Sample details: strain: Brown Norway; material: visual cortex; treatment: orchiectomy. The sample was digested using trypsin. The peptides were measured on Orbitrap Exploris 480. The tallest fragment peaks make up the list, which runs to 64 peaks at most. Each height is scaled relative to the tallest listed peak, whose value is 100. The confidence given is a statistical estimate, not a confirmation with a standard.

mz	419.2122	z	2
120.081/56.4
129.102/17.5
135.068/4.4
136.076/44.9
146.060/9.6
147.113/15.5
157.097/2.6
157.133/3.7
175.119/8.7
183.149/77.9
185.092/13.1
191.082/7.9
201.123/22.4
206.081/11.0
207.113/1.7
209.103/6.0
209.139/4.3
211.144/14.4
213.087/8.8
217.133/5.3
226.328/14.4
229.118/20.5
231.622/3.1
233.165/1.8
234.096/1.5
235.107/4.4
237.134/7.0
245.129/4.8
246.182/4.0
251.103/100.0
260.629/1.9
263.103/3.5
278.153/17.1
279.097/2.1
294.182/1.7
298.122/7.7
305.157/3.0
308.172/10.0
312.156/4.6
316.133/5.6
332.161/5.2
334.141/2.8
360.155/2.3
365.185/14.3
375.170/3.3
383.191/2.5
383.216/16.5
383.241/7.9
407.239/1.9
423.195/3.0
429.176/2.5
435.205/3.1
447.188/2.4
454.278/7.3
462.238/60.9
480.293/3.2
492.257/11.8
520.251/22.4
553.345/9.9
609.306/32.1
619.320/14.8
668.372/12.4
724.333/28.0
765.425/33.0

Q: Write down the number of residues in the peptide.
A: A total of 7 residues.

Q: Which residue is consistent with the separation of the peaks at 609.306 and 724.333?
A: The gap is 115.027, which matches aspartate (D), residue mass 115.027.

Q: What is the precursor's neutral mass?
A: 836.410 Da, obtained as 2 × (m/z − 1.00728).

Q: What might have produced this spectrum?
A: LDFPSMK
Probability: 0.99

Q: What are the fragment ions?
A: 147.113 y1+, 278.153 y2+, 365.185 y3+, 462.238 y4+, 231.622 y4++, 609.306 y5+, 305.157 y5++, 724.333 y6+, 229.118 b2+, 129.102 y1-H2O+, 201.123 a2+, 298.122 internal PSM-H2O, 316.133 internal PSM, 332.161 internal FPS, 360.155 internal DFP, 447.188 internal DFPS, 120.081 Imm-F
Further peaks fit a co-eluting peptide: DYPLPDVAHVK, 3+, precursor 418.56. Ions: 246.182 y2+, 279.097 b2+, 383.241 y3+, 454.278 y4+, 553.345 y5+, 668.372 y6+, 765.425 y7+